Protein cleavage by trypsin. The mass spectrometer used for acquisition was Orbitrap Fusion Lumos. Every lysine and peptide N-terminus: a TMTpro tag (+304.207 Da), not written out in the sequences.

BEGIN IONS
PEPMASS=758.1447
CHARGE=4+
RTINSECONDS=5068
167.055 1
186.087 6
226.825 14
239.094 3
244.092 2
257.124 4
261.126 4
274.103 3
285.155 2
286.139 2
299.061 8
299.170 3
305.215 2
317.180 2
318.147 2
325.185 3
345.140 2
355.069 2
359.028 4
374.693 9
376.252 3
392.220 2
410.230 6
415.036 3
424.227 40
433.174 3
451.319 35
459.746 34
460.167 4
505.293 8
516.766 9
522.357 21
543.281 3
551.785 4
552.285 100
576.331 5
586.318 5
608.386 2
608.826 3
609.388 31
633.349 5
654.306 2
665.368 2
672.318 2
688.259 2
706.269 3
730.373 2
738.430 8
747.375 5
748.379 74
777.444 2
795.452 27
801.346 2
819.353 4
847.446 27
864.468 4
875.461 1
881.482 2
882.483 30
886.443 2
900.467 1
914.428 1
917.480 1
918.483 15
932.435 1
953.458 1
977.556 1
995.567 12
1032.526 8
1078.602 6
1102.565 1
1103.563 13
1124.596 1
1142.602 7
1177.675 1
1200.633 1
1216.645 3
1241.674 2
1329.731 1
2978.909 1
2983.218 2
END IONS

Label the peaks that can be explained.
451.319 (y1); 522.357 (y2); 609.388 (y3); 738.430 (y4); 795.452 (y5); 882.483 (y6); 995.567 (y7); 1142.602 (y8); 1241.674 (y9); 376.252 (b1); 505.293 (b2); 576.331 (b3); 633.349 (b4); 748.379 (b5); 847.446 (b6); 918.483 (b7); 1032.526 (b8); 1103.563 (b9); 1216.645 (b10); 1329.731 (b11); 777.444 (y5-H2O); 864.468 (y6-H2O); 977.556 (y7-H2O); 1078.602 (y8-CH4SO); 1124.596 (y8-H2O); 1177.675 (y9-CH4SO); 730.373 (b5-H2O); 900.467 (b7-H2O); 186.087 (int(AN)); 244.092 (int(AGD)); 257.124 (int(ANA)); 261.126 (int(M(ox)L)); 274.103 (int(DGT)); 285.155 (int(VAN)); 286.139 (int(DVA)); 299.170 (int(NAI)); 318.147 (int(AVM(ox))); 345.140 (int(GTDA)); 433.174 (int(DAVM(ox))); 305.215 (whole tag)

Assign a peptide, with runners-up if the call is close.
AEAGDVANAILDGTDAVM(ox)LSGESAK
Conf.: 0.99
Alternatives: none found